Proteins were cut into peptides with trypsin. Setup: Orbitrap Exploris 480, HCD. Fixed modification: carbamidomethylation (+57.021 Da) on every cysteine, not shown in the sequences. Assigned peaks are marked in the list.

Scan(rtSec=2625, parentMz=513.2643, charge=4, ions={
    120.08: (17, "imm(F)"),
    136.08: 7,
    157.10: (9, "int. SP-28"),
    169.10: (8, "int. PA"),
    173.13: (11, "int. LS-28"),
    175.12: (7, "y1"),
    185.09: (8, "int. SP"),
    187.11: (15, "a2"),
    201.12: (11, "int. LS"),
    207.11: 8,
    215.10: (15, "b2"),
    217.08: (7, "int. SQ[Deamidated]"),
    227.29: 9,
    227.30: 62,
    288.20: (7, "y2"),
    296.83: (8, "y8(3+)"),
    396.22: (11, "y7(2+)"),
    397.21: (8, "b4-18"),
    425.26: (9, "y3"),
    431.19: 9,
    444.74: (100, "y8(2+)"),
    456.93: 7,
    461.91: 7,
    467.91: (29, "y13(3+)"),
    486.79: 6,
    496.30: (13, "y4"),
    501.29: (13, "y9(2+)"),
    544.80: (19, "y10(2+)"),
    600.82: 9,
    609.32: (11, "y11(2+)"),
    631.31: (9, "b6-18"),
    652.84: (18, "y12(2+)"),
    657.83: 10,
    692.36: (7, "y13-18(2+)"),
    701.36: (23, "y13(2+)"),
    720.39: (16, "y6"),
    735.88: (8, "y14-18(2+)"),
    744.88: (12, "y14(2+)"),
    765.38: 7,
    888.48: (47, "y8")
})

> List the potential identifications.
VDLSFSPSQ[Deamidated]SLPASHAHLR
P(correct): 0.99